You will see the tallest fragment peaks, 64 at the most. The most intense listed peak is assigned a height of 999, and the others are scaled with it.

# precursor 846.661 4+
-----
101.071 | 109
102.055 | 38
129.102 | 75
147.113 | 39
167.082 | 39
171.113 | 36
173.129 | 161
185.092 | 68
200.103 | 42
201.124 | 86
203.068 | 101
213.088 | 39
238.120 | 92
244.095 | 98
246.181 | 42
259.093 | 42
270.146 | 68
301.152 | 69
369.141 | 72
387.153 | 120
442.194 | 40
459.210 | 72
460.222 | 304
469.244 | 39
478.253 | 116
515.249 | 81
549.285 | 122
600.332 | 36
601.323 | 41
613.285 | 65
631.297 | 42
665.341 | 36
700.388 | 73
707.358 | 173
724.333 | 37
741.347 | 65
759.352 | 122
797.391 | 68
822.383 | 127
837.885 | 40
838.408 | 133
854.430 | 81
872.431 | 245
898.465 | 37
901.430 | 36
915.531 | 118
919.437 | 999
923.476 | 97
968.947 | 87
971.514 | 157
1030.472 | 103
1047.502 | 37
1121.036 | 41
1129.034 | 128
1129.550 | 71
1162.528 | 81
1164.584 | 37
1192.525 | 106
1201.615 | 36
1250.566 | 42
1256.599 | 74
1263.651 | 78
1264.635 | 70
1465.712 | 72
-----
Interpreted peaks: y1 at 147.113; y4 at 478.253; y5 at 549.285; y7 at 707.358; y8 at 822.383; y9 at 919.437; y9(2+) at 460.222; y10 at 1047.502; y11 at 1162.528; y23(2+) at 1129.034; y26(2+) at 1256.599; b2 at 201.124; b4 at 459.210; b6 at 631.297; b7 at 759.352; b8 at 872.431; y1-18 at 129.102; y9-18 at 901.430; y10-17 at 1030.472; y10-18(2+) at 515.249; b6-18 at 613.285; b7-18 at 741.347; b8-18 at 854.430; a2 at 173.129; internal PS-18 at 167.082; internal PS at 185.092; internal AQ at 200.103; internal SD at 203.068; internal PD at 213.088; internal DQ at 244.095; internal EE at 259.093; internal APT at 270.146; internal TAQ at 301.152; internal PDSAA at 442.194; Imm-Q at 101.071; Imm-E at 102.055
Plausible peptides:
1) SLEETAQLPSAPQGSRAAPTAASDQPDSAATTEK, 90%
Modified residues: none
Calculated mass: 3382.6124 Da
Share of listed intensity explained: 69%
Protein match: Partner of Y14 and mago (PYM1, Q9BRP8)
Observed mass: 3382.615 Da
Order not fixed by the main ion series: S1-L2, T5-A6, P9-A11, P12-S23, S28-A29, T31-E33

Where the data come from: Derived from Homo sapiens. Recorded for this sample: method: Q Exactive, LC-MS/MS. Fragmentation type: HCD.